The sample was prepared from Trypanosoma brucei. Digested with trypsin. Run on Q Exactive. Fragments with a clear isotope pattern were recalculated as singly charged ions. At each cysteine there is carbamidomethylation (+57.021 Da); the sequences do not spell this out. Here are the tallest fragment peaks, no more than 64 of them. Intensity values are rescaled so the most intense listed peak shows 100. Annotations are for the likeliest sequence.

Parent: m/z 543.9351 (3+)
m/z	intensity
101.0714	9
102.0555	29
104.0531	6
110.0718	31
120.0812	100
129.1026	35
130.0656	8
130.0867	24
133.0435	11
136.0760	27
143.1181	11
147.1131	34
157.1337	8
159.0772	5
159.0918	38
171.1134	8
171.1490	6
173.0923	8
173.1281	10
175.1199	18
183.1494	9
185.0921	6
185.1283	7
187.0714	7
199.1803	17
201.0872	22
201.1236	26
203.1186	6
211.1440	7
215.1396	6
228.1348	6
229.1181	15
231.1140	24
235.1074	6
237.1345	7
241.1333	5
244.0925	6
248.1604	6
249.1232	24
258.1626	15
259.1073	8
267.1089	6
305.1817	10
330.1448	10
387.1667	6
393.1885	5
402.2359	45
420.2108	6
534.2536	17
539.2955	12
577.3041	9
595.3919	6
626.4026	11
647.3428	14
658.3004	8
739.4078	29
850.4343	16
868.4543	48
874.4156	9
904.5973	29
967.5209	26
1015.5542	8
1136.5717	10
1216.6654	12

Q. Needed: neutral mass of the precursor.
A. Result 1628.783 Da; calc: (m/z − 1.00728) × 3.

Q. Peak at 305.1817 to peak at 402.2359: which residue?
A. Difference 97.0542, in line with proline (P) (residue mass 97.0528).

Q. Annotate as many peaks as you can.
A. 147.1131 y1, 248.1604 y2, 305.1817 y3, 402.2359 y4, 539.2955 y5, 739.4078 y7, 868.4543 y8, 967.5209 y9, 577.3041 y10²⁺, 129.1026 y1-H2O, 130.0867 y1-NH3, 850.4343 y8-H2O, 1136.5717 y10-NH3, 259.1073 b2-H2O, 330.1448 b3-H2O, 102.0555 a1, 249.1232 a2, 159.0772 int. GT, 173.0923 int. AE-CO, 173.1281 int. SI-CO, 201.0872 int. AE, 201.1236 int. SI, 229.1181 int. VE, 387.1667 int. AEW, 393.1885 int. HPGT, 110.0718 Imm-H, 120.0812 Imm-F, 159.0918 Imm-W

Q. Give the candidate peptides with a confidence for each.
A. EFAEWVESIHPGTK
Match confidence: almost certain, 99%

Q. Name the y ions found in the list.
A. y1, y2, y3, y4, y5, y7, y8, y9 and y10.

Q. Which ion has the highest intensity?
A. Ion: Imm-F. m/z: 120.0812. Corresponds to the immonium ion of phenylalanine.

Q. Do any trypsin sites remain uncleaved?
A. Zero missed sites.